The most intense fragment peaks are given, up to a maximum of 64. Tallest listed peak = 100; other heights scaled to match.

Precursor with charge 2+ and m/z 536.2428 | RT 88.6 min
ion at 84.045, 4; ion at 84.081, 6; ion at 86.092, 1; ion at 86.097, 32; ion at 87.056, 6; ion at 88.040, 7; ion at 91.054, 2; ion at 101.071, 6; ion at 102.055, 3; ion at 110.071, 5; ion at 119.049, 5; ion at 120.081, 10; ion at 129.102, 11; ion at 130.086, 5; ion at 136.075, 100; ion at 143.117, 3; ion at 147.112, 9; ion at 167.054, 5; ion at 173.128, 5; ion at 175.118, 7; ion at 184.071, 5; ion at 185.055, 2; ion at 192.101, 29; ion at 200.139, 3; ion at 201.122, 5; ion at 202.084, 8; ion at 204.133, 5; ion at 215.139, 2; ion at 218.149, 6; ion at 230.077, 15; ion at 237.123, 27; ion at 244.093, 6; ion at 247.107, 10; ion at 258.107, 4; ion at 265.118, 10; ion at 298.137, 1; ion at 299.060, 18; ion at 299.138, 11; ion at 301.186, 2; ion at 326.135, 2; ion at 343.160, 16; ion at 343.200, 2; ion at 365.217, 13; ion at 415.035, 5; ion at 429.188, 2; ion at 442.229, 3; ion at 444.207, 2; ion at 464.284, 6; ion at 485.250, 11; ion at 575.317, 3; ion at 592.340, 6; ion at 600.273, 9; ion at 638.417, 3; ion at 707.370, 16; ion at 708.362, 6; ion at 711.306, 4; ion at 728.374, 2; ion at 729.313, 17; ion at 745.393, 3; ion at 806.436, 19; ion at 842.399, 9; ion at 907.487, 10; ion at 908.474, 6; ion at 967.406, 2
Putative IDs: {"NDIEDFYR": "almost certain"}
Formula: C47H66N12O17
Calculated monoisotopic mass: 1070.4669 Da
Backbone bonds with an ion: 5 of 7
Protein: Nonsense-mediated mRNA decay protein 5 (NMD5, P46970)
Residues: 685-692
Organism: Saccharomyces cerevisiae
Precursor neutral mass: 1070.471 Da
Peak annotations:
ion at 84.045, 4 "E-H2O immonium"; ion at 84.081, 6 "?"; ion at 86.092, 1 "?"; ion at 86.097, 32 "L/I immonium"; ion at 87.056, 6 "a1"; ion at 88.040, 7 "D immonium"; ion at 91.054, 2 "?"; ion at 101.071, 6 "?"; ion at 102.055, 3 "E immonium"; ion at 110.071, 5 "?"; ion at 119.049, 5 "?"; ion at 120.081, 10 "F immonium"; ion at 129.102, 11 "?"; ion at 130.086, 5 "?"; ion at 136.075, 100 "Y immonium"; ion at 143.117, 3 "?"; ion at 147.112, 9 "?"; ion at 167.054, 5 "?"; ion at 173.128, 5 "?"; ion at 175.118, 7 "y1"; ion at 184.071, 5 "?"; ion at 185.055, 2 "?"; ion at 192.101, 29 "?"; ion at 200.139, 3 "?"; ion at 201.122, 5 "?"; ion at 202.084, 8 "a2"; ion at 204.133, 5 "?"; ion at 215.139, 2 "?"; ion at 218.149, 6 "?"; ion at 230.077, 15 "b2"; ion at 237.123, 27 "?"; ion at 244.093, 6 "?"; ion at 247.107, 10 "?"; ion at 258.107, 4 "?"; ion at 265.118, 10 "?"; ion at 298.137, 1 "?"; ion at 299.060, 18 "?"; ion at 299.138, 11 "?"; ion at 301.186, 2 "?"; ion at 326.135, 2 "b3-NH3"; ion at 343.160, 16 "b3"; ion at 343.200, 2 "?"; ion at 365.217, 13 "?"; ion at 415.035, 5 "?"; ion at 429.188, 2 "?"; ion at 442.229, 3 "?"; ion at 444.207, 2 "?"; ion at 464.284, 6 "?"; ion at 485.250, 11 "y3"; ion at 575.317, 3 "?"; ion at 592.340, 6 "?"; ion at 600.273, 9 "y4"; ion at 638.417, 3 "?"; ion at 707.370, 16 "?"; ion at 708.362, 6 "?"; ion at 711.306, 4 "y5-H2O"; ion at 728.374, 2 "?"; ion at 729.313, 17 "y5"; ion at 745.393, 3 "?"; ion at 806.436, 19 "?"; ion at 842.399, 9 "y6"; ion at 907.487, 10 "?"; ion at 908.474, 6 "?"; ion at 967.406, 2 "?"

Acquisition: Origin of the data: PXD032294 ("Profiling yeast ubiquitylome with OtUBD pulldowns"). The sample was prepared from Saccharomyces cerevisiae. Recorded for this sample: material: whole cell lysate, affinity pulldown eluate; medium: YPD; time: mid-exponential phase. The protease here was trypsin. Run on Q Exactive.